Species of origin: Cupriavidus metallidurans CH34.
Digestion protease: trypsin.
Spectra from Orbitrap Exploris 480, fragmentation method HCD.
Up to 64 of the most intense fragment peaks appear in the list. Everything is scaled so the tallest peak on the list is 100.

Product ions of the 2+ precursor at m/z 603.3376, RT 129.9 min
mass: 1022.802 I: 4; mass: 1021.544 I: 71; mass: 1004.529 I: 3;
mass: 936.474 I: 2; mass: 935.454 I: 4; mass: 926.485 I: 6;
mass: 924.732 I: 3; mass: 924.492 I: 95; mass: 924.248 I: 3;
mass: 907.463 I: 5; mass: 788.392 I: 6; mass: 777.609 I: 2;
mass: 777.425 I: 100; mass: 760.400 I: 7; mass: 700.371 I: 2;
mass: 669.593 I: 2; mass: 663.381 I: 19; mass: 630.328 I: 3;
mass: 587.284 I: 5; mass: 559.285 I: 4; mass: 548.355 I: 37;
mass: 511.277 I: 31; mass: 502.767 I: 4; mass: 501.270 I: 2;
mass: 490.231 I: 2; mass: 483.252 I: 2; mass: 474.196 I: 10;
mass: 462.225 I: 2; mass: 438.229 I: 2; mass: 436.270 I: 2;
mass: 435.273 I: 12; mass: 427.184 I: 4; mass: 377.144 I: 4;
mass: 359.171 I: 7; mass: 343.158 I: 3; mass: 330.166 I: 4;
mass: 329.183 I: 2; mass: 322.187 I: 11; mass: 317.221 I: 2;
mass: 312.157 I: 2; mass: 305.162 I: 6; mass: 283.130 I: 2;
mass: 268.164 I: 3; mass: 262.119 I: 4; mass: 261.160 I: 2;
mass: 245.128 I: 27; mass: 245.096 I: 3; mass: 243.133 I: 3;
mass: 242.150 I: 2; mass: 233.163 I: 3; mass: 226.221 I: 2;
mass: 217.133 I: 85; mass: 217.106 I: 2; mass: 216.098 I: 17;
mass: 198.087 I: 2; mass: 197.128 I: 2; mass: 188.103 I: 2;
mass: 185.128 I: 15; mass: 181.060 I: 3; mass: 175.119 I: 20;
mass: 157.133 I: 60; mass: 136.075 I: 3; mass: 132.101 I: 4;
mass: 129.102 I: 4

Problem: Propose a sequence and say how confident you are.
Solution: ALPFNDLLFR [0.99]

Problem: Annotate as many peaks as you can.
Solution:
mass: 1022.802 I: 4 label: unassigned; mass: 1021.544 I: 71 label: y8; mass: 1004.529 I: 3 label: unassigned;
mass: 936.474 I: 2 label: unassigned; mass: 935.454 I: 4 label: unassigned; mass: 926.485 I: 6 label: unassigned;
mass: 924.732 I: 3 label: unassigned; mass: 924.492 I: 95 label: y7; mass: 924.248 I: 3 label: unassigned;
mass: 907.463 I: 5 label: y7-NH3; mass: 788.392 I: 6 label: unassigned; mass: 777.609 I: 2 label: unassigned;
mass: 777.425 I: 100 label: y6; mass: 760.400 I: 7 label: y6-NH3; mass: 700.371 I: 2 label: unassigned;
mass: 669.593 I: 2 label: unassigned; mass: 663.381 I: 19 label: y5; mass: 630.328 I: 3 label: unassigned;
mass: 587.284 I: 5 label: int PFNDL; mass: 559.285 I: 4 label: unassigned; mass: 548.355 I: 37 label: y4;
mass: 511.277 I: 31 label: y8 2+; mass: 502.767 I: 4 label: y8-NH3 2+; mass: 501.270 I: 2 label: unassigned;
mass: 490.231 I: 2 label: int FNDL; mass: 483.252 I: 2 label: unassigned; mass: 474.196 I: 10 label: int PFND;
mass: 462.225 I: 2 label: unassigned; mass: 438.229 I: 2 label: unassigned; mass: 436.270 I: 2 label: unassigned;
mass: 435.273 I: 12 label: y3; mass: 427.184 I: 4 label: unassigned; mass: 377.144 I: 4 label: int FND;
mass: 359.171 I: 7 label: int PFN; mass: 343.158 I: 3 label: int NDL; mass: 330.166 I: 4 label: unassigned;
mass: 329.183 I: 2 label: unassigned; mass: 322.187 I: 11 label: y2; mass: 317.221 I: 2 label: unassigned;
mass: 312.157 I: 2 label: unassigned; mass: 305.162 I: 6 label: y2-NH3; mass: 283.130 I: 2 label: unassigned;
mass: 268.164 I: 3 label: unassigned; mass: 262.119 I: 4 label: int FN; mass: 261.160 I: 2 label: int LF;
mass: 245.128 I: 27 label: int PF; mass: 245.096 I: 3 label: unassigned; mass: 243.133 I: 3 label: unassigned;
mass: 242.150 I: 2 label: unassigned; mass: 233.163 I: 3 label: int LF-CO; mass: 226.221 I: 2 label: unassigned;
mass: 217.133 I: 85 label: int PF-CO; mass: 217.106 I: 2 label: unassigned; mass: 216.098 I: 17 label: unassigned;
mass: 198.087 I: 2 label: unassigned; mass: 197.128 I: 2 label: unassigned; mass: 188.103 I: 2 label: unassigned;
mass: 185.128 I: 15 label: b2; mass: 181.060 I: 3 label: unassigned; mass: 175.119 I: 20 label: y1;
mass: 157.133 I: 60 label: a2; mass: 136.075 I: 3 label: unassigned; mass: 132.101 I: 4 label: unassigned;
mass: 129.102 I: 4 label: unassigned

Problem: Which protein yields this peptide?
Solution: Biotin synthase (bioB, Q1LS73), residues 45 to 54.

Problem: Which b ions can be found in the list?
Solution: b2.

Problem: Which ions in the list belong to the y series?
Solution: y1, y2, y3, y4, y5, y6, y7 and y8.